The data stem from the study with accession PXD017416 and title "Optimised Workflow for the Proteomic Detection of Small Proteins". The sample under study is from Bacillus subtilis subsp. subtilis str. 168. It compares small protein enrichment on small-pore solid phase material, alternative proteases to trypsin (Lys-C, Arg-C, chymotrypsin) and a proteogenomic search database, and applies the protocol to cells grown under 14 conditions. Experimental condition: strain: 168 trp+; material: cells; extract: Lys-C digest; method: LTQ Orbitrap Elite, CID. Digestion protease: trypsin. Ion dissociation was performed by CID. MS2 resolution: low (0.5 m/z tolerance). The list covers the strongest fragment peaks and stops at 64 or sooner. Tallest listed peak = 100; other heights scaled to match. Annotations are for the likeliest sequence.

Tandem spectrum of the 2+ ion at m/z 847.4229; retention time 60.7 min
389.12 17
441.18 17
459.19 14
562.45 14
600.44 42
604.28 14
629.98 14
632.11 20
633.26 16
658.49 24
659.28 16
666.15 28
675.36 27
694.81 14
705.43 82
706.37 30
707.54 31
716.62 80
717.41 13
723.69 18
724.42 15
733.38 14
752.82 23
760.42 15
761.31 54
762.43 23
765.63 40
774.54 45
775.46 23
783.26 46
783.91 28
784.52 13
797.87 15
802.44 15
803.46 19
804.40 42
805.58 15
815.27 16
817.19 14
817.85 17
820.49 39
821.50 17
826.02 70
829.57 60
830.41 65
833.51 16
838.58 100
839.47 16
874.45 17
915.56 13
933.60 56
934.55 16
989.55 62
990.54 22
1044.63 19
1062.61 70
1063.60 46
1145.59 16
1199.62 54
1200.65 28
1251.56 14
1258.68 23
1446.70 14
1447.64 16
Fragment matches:
ion	m/z
y10(2+)	600.44
a5	604.28
b10(2+)	629.98
b11(2+)	658.49
y11(2+)	666.15
y6	705.43
y6+i	706.37
y12(2+)	716.62
a6	733.38
b6	761.31
b6+i	762.43
b13(2+)	774.54
y13(2+)	797.87
y7-H2O	802.44
y7-NH3	803.46
y7	820.49
y7+i	821.50
prec-H2O(2+)	838.58
b7	874.45
y8-H2O	915.56
y8	933.60
y8+i	934.55
b8	989.55
b8+i	990.54
y9-H2O	1044.63
y9	1062.61
y9+i	1063.60
b9	1145.59
y10	1199.62
y10+i	1200.65
b10	1258.68
b12	1446.70
Candidates:
1. VYTMHEIDRLGMTK: 0.99
Precursor mass error: -0.9 ppm; Matched intensity: 59%; Bonds covered: 13 of 13; Protein: Arginase (rocF, P39138); Protein positions: 190-203; Species: Bacillus subtilis